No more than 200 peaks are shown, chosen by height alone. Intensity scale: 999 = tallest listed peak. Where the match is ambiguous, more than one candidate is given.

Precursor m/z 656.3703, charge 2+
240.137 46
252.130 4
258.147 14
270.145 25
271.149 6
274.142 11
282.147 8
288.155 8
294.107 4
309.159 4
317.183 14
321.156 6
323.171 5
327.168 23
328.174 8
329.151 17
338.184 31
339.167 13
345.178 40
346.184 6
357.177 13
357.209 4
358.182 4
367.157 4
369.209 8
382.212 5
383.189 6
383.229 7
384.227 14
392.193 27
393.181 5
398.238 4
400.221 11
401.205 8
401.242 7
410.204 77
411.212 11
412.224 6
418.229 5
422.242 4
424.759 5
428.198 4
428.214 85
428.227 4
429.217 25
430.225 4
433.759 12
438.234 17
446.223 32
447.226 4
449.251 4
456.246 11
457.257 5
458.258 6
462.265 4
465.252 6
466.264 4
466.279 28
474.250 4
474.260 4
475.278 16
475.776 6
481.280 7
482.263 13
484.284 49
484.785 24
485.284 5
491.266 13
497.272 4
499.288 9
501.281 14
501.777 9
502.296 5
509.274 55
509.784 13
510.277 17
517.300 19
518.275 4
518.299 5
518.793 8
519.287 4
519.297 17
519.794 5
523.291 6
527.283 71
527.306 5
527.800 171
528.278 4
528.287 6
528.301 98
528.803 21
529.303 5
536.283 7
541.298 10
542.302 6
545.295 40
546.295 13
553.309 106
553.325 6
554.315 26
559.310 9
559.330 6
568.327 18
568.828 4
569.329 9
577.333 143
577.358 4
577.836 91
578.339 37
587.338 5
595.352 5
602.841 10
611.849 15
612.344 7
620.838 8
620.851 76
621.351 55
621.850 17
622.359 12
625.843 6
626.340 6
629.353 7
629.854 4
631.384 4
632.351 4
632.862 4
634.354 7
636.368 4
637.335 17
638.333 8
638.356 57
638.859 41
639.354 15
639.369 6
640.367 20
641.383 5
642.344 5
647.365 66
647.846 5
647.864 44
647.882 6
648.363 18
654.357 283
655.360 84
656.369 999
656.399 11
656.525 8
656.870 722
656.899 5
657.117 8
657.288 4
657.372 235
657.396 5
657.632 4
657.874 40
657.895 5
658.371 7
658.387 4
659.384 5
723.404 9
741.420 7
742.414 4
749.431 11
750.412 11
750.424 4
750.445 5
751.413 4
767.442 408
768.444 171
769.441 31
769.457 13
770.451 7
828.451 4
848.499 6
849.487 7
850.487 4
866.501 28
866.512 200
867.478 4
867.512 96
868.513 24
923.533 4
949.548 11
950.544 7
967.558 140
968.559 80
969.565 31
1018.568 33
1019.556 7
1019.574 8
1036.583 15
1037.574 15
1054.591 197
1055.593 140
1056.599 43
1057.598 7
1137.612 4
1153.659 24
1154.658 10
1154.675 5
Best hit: ASVSTVLTSKYR
Reliability: confident
Theoretical neutral mass: 1310.7194 Da; Matched intensity: 81%; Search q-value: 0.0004; Neutral mass: 1310.726 Da; Order not fixed by the main ion series: none
Fragment ions: 240.137 = b3-18 | 258.147 = b3 | 270.145 = VST-18 internal | 271.149 = VST-18 internal iso1 | 274.142 = SVS internal | 288.155 = VST internal | 317.183 = a4 | 321.156 = y2-17 | 327.168 = b4-18 | 328.174 = b4-18 iso1 | 338.184 = y2 | 345.178 = b4 | 346.184 = b4 iso1 | 384.227 = y6^2 | 401.242 = STVL internal | 418.229 = a5 | 424.759 = y7-18^2 | 428.214 = b5-18 | 429.217 = b5-18 iso1 | 433.759 = y7^2 | 446.223 = b5 | 447.226 = b5 iso1 | 449.251 = y3-17 | 466.279 = y3 | 475.278 = y8-18^2 | 475.776 = y8-18^2 iso1 | 484.284 = y8^2 | 484.785 = y8^2 iso1 | 485.284 = y8^2 iso2 | 517.300 = a6 | 518.299 = a6 iso1 | 518.793 = y9-18^2 | 519.287 = y9-17^2 | 527.283 = b6-18 | 527.800 = y9^2 | 528.301 = y9^2 iso1 | 528.803 = y9^2 iso2 | 529.303 = y9^2 iso3 | 536.283 = y4-17 | 545.295 = b6 | 546.295 = b6 iso1 | 553.309 = y4 | 554.315 = y4 iso1 | 568.327 = y10-18^2 | 568.828 = y10-18^2 iso1 | 577.333 = y10^2 | 577.836 = y10^2 iso1 | 578.339 = y10^2 iso2 | 611.849 = y11-18^2 | 620.851 = y11^2 | 621.351 = y11^2 iso1 | 621.850 = y11^2 iso2 | 637.335 = y5-17 | 638.333 = y5-17 iso1 | 640.367 = b7-18 | 647.365 = p-18^2 | 647.864 = p-18^2 iso1 | 648.363 = p-18^2 iso2 | 654.357 = y5 | 655.360 = y5 iso1 | 656.369 = p^2 | 656.870 = p^2 iso1 | 658.387 = b7 | 741.420 = b8-18 | 749.431 = y6-18 | 750.412 = y6-17 | 751.413 = y6-17 iso1 | 767.442 = y6 | 768.444 = y6 iso1 | 769.441 = y6 iso2 | 770.451 = y6 iso3 | 828.451 = b9-18 | 848.499 = y7-18 | 849.487 = y7-17 | 850.487 = y7-17 iso1 | 866.512 = y7 | 867.512 = y7 iso1 | 868.513 = y7 iso2 | 949.548 = y8-18 | 950.544 = y8-18 iso1 | 967.558 = y8 | 968.559 = y8 iso1 | 969.565 = y8 iso2 | 1036.583 = y9-18 | 1037.574 = y9-17 | 1054.591 = y9 | 1055.593 = y9 iso1 | 1056.599 = y9 iso2 | 1057.598 = y9 iso3 | 1137.612 = b11 | 1153.659 = y10 | 1154.658 = y10 iso1

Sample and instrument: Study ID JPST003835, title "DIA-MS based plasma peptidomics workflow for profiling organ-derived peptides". Sample source (organism): Mus musculus. The sample: material: liver; extract: endogenous peptide extract. The peptides were measured without protease digestion. The instrument used was timsTOF HT.